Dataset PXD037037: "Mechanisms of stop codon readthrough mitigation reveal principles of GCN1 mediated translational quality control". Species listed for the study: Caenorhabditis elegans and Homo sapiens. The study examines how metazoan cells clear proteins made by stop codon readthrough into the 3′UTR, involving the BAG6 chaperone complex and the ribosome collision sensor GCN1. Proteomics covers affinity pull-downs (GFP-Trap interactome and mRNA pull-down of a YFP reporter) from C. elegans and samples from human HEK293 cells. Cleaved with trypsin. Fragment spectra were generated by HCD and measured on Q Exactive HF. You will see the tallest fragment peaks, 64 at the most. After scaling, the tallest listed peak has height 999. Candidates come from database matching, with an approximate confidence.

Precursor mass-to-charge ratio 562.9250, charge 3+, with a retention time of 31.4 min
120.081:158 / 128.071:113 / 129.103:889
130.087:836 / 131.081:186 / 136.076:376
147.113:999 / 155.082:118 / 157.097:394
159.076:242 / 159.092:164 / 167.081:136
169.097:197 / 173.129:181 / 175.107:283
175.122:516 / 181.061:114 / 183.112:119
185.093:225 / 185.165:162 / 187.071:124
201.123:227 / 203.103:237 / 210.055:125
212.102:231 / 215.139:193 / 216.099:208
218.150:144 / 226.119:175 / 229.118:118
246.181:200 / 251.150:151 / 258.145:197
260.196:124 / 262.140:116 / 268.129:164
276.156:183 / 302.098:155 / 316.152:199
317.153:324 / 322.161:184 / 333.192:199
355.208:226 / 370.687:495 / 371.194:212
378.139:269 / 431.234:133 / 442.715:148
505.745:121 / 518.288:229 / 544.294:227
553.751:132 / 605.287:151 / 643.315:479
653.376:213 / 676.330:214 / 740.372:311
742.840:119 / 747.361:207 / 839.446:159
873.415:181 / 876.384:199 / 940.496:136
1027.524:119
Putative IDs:
  TTPNLM(ox)HPEC(cam)TQNK (90%)
Calculated monoisotopic mass: 1685.7501 Da | Share of listed intensity explained: 26% | Cleavages seen: 4 of 13 | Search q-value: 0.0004 | Organism: Caenorhabditis elegans
Fragment assignments:
129.10,y1-H2O
130.09,y1-NH3
131.08,y2^2
147.11,y1
175.11,a2
185.09,b2-H2O
203.10,b2
742.84,y12^2
876.38,y7